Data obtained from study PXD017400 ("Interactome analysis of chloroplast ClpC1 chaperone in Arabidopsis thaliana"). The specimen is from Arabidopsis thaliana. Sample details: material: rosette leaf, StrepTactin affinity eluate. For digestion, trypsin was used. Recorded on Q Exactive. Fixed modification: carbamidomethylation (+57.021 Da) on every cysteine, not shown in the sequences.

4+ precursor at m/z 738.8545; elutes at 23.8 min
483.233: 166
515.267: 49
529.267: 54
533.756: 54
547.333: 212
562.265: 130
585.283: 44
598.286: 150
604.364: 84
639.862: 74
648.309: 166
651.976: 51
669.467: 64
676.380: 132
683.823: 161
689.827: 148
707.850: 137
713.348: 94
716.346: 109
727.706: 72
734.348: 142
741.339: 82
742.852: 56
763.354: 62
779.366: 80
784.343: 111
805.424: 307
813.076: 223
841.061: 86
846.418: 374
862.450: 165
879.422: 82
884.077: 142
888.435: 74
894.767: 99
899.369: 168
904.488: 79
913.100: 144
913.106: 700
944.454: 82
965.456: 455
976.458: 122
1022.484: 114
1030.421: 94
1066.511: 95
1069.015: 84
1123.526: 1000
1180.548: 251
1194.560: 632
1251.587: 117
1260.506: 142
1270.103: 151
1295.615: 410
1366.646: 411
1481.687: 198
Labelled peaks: no assignments
Candidates: none found